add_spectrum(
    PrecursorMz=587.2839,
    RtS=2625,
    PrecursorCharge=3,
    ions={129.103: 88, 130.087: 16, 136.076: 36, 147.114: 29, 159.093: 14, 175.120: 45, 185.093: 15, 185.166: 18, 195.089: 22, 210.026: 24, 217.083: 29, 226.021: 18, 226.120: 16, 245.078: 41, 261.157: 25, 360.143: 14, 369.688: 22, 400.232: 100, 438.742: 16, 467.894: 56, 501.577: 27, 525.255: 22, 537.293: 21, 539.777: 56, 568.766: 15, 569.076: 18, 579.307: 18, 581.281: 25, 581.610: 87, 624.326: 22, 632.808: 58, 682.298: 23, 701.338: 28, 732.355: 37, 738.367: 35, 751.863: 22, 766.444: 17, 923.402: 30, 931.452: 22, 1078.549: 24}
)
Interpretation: WATHGEPSGVNSHPQR (secure)
PTMs: none; Chemical formula: C75H110N26O24; Calculated monoisotopic mass: 1758.8186 Da; Mass error: +6.4 ppm; Matched intensity: 63%; Bonds covered: 11 of 15; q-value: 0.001; Order not shown by the fragments: G5-E6, P7-G9, P14-Q15
Matched peaks:
- y1+, 175.120
- y3+, 400.232
- y4+, 537.293
- y5+, 624.326
- y6+, 738.367
- y6++, 369.688
- y10+, 1078.549
- y10++, 539.777
- y12++, 632.808
- y13++, 701.338
- y13+++, 467.894
- y14++, 751.863
- y14+++, 501.577
- y15+++, 525.255
- b6+, 682.298
- b9+, 923.402
- b11++, 568.766
- prec-H2O+++, 581.281
- prec-NH3+++, 581.610
- internal PS, 185.093
- internal HG, 195.089
- internal PQ, 226.120
- Imm-W, 159.093

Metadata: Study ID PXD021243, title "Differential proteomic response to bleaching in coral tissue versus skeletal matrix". The sample: organism: Montipora capitata; material: skeletal matrix; treatment: non-bleached. The sample was digested using trypsin. Data were collected with HCD fragmentation on Q Exactive.